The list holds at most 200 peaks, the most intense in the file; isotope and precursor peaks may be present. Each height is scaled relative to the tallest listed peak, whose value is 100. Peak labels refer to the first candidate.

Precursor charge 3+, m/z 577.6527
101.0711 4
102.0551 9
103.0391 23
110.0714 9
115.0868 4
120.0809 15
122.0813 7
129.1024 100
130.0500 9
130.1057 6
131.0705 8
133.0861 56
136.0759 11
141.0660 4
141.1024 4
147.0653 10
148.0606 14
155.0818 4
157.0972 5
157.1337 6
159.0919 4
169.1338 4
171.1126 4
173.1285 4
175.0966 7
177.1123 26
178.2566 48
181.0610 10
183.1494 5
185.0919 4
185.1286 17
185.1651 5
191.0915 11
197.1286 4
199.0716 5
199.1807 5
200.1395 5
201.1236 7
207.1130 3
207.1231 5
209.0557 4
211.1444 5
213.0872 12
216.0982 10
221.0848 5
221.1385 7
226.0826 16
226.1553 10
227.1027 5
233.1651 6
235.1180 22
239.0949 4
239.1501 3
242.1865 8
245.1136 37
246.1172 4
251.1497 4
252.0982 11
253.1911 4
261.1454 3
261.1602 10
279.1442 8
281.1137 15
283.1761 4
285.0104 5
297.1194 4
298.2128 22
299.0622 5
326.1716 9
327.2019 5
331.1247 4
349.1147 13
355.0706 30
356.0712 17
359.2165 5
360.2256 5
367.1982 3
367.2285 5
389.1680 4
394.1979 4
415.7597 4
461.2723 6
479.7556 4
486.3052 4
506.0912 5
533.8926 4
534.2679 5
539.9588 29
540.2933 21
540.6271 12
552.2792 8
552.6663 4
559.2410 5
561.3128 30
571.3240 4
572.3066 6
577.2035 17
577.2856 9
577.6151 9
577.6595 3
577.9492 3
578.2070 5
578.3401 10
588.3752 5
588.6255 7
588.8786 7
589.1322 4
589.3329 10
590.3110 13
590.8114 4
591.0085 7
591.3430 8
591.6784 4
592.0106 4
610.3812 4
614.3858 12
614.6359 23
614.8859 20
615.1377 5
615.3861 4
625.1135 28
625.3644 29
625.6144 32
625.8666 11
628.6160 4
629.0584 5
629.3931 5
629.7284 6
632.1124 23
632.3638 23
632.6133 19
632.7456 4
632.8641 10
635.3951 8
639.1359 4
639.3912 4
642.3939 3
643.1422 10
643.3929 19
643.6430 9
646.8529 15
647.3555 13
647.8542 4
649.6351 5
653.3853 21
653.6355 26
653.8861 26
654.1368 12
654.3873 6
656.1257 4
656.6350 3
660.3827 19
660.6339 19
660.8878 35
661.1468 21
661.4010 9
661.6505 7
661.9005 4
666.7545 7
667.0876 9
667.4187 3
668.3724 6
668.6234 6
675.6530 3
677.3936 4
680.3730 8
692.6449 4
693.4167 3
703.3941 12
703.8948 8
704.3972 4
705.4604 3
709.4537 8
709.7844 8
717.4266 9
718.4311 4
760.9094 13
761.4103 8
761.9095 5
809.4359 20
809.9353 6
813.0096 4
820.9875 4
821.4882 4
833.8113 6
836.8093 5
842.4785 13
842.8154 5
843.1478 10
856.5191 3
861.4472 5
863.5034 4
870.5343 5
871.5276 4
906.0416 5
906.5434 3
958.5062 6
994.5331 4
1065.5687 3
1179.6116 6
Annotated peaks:
  539.9588 y14^3
  540.2933 y14^3 13C
  809.4359 y14^2
  120.0809 F immonium
  646.8529 y11^2
  148.0606 y1
  590.3110 y10^2
  647.3555 y11^2 13C
  760.9094 y13^2
  703.3941 y12^2
  540.6271 y14^3 13C2
  326.1716 b3
  102.0551 E immonium
  130.0500 y1-H2O
  761.4103 y13^2 13C
  552.2792 y4
  703.8948 y12^2 13C
  680.3730 y5
  809.9353 y14^2 13C
  1179.6116 y10
  183.1494 a2
  761.9095 y13^2 13C2
  211.1444 b2
  534.2679 y4-H2O
  590.8114 y10^2 13C
  994.5331 y8
  704.3972 y12^2 13C2
  647.8542 y11^2 13C2
  1065.5687 y9
Likeliest peptide: IPDILNASNLKTFRE
Estimated probability: 0.90
Formula: C77H127N21O24; Error: -0.0 ppm; Matched intensity: 15%; Backbone bonds with an ion: 10 of 14; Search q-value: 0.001; Organism: Homo sapiens; Order taken from the database: S8-L10, T12-R14

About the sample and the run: Derived from Homo sapiens. Recorded for this sample: material: cell lysate affinity pull-down; extract: anti-HA pull-down. Protease: Glu-C. Fragmentation by HCD; spectra measured on Orbitrap Fusion Lumos.